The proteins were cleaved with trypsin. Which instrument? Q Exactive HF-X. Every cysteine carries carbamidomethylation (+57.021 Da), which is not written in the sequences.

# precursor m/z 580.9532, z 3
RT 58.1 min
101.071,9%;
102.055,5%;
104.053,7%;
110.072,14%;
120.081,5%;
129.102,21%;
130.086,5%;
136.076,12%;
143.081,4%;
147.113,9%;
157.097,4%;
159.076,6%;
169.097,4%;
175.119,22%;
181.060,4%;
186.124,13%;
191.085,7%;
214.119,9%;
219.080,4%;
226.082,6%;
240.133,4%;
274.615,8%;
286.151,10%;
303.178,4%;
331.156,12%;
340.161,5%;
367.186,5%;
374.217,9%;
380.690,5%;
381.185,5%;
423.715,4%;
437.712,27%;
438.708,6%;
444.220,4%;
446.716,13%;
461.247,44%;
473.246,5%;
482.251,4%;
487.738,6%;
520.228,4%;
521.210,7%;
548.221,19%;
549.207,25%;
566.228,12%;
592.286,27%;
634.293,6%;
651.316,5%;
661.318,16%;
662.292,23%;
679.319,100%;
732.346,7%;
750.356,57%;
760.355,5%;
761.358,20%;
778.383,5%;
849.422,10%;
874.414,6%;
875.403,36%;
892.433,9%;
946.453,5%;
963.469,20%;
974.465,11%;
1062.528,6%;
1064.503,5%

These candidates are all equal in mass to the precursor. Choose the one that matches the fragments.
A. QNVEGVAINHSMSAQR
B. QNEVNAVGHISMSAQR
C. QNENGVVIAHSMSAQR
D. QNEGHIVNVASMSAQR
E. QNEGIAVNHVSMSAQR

Candidate D, QNEGHIVNVASMSAQR.

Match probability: 99%
Annotation: 101.071 a1+, 102.055 imm. E, 104.053 imm. M, 110.072 imm. H, 159.076 int AS, 175.119 y1+, 186.124 int VN-CO, 191.085 int SM-CO, 214.119 int VN, 219.080 int SM, 226.082 b2-NH3+, 274.615 b5-H2O++, 286.151 y2-NH3+, 303.178 y2+, 331.156 b6-H2O++, 340.161 b6++, 374.217 y3+, 380.690 b7-H2O++, 381.185 b7-NH3++, 437.712 b8-H2O++, 444.220 y4-NH3+, 446.716 b8++, 461.247 y4+, 487.738 b9-NH3++, 548.221 b5-H2O+, 549.207 b5-NH3+, 566.228 b5+, 592.286 y5+, 662.292 b6-NH3+, 679.319 b6+, 732.346 y7-H2O+, 750.356 y7+, 761.358 b7-NH3+, 778.383 b7+, 849.422 y8+, 874.414 b8-H2O+, 875.403 b8-NH3+, 892.433 b8+, 963.469 y9+, 974.465 b9-NH3+, 1062.528 b10+